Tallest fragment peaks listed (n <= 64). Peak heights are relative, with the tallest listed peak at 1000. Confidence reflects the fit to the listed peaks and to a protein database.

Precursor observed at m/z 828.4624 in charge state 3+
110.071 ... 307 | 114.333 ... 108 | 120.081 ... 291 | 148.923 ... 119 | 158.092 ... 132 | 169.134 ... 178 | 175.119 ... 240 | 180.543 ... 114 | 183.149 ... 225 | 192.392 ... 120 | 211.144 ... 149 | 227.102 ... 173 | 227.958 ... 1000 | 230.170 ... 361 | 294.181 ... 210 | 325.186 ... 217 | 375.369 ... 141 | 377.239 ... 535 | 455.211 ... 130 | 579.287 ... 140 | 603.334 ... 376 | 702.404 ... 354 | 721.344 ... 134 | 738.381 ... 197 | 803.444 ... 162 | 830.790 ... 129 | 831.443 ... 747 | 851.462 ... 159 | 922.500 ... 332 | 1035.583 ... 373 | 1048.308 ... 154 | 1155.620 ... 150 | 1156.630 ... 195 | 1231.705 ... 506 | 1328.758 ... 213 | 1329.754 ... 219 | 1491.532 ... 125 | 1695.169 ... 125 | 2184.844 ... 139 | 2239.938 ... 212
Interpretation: (+229.16)-FPEVEPLNPPVLAISEVTFR, 0.99
Modified residues: a TMT 6/10/11-plex tag on the N-terminus
Elemental formula: C114[13C]4H184N25[15N]O32
Error: -0.8 ppm
Share of listed intensity explained: 67%
Backbone bonds with an ion: 11 of 19
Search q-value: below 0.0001
Neutral mass: 2482.365 Da
Stretches of unproven order: P2-E3, P6-N8, P10-V11, S15-F19
Peak labels: 120.081 [immonium F], 158.092 [y1-NH3], 175.119 [y1], 183.149 [internal PL-CO], 211.144 [internal PL], 227.102 [internal PE], 230.170 [cleaved tag], 294.181 [internal PPV], 325.186 [internal PLN], 377.239 [b1], 455.211 [internal PEVE], 603.334 [b3], 702.404 [b4], 721.344 [y6-NH3], 738.381 [y6], 831.443 [b5], 851.462 [y7], 922.500 [y8], 1035.583 [y9], 1155.620 [b8], 1156.630 [b8 M+1], 1231.705 [y11], 1328.758 [y12], 1329.754 [y12 M+1]

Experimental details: Organism: Drosophila melanogaster. Recorded for this sample: material: embryos; time: 18-24 h after egg laying; extract: anti-HA immunoprecipitation; mixed conditions: BRWD3-HA IP and Oregon-R control IP, 3 replicates each. enzyme=trypsin. Instrument: Orbitrap Fusion (fragmentation by HCD).